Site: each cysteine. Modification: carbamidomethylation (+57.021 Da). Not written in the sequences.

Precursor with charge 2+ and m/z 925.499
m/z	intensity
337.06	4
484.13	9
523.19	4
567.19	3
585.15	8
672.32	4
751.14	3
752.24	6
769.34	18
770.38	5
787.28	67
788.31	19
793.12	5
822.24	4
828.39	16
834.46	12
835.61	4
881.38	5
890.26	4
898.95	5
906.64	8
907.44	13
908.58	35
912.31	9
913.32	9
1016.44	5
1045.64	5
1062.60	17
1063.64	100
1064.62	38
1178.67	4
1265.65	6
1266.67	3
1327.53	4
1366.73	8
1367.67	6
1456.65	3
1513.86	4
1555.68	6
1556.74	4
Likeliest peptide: GHAAFTSDPK(+4)PTIEVSGK(+4)
P(correct): 0.99
Molecular formula: C81H120[2H]8N22O27
Explained intensity: 76%
Bond coverage: 11 of 17
Source protein: Glutathione reductase, mitochondrial (GSR, P00390)
Residues: 172-189
Taxon: Homo sapiens
Precursor neutral mass: 1848.983 Da
Residues the ladder does not order: G1-H2, P9-K10, P11-I13, S16-K18
Fragment assignments:
337.06	4	b4
484.13	9	b5
523.19	4	y5
567.19	3	b6-H2O
585.15	8	b6
672.32	4	b7
751.14	3	none
752.24	6	none
769.34	18	b8-H2O
770.38	5	b8-H2O+i
787.28	67	b8
788.31	19	b8+i
793.12	5	y15(2+)
822.24	4	none
828.39	16	y16(2+)
834.46	12	y8
835.61	4	y8+i
881.38	5	none
890.26	4	none
898.95	5	none
906.64	8	none
907.44	13	none
908.58	35	none
912.31	9	none
913.32	9	none
1016.44	5	b10
1045.64	5	y10-H2O
1062.60	17	none
1063.64	100	y10
1064.62	38	y10+i
1178.67	4	y11
1265.65	6	y12
1266.67	3	y12+i
1327.53	4	b13
1366.73	8	y13
1367.67	6	y13+i
1456.65	3	b14
1513.86	4	y14
1555.68	6	b15
1556.74	4	b15+i

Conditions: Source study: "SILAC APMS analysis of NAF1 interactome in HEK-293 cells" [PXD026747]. Origin (species): Homo sapiens. Conditions of this sample: strain: Flp-In T-REx 293; material: cells; time: 3 h induction. The enzyme used for digestion was trypsin. Data were collected on LTQ Orbitrap Elite. Fragments were measured at unit resolution, so match them within 0.5 m/z.